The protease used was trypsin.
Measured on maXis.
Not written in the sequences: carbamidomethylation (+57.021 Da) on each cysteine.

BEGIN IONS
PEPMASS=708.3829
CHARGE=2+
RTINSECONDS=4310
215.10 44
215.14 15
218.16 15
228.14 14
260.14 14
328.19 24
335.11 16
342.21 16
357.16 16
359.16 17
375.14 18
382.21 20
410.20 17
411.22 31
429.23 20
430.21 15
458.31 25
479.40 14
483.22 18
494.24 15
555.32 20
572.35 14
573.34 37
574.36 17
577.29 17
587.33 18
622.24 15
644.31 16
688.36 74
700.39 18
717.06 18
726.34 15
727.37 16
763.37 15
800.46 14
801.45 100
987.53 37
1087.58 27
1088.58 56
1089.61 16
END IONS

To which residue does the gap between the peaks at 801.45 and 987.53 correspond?
The match is tryptophan (W): gap 186.08, residue mass 186.08.

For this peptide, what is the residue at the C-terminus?
Arginine [R].

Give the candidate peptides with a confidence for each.
  DVITWLDN(+0.98)GLIR, 0.98

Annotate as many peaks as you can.
215.10 (b2); 215.14 (int IT); 328.19 (b3); 411.22 (b4-H2O); 429.23 (b4); 458.31 (y4); 573.34 (y5); 688.36 (y6); 801.45 (y7); 987.53 (y8); 1088.58 (y9)

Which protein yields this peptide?
Protein transport protein SEC23 G (SEC23G, Q84WI4), residues 575 to 586; it is shared, with other genes numbering 4.

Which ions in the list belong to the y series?
y4, y5, y6, y7, y8 and y9.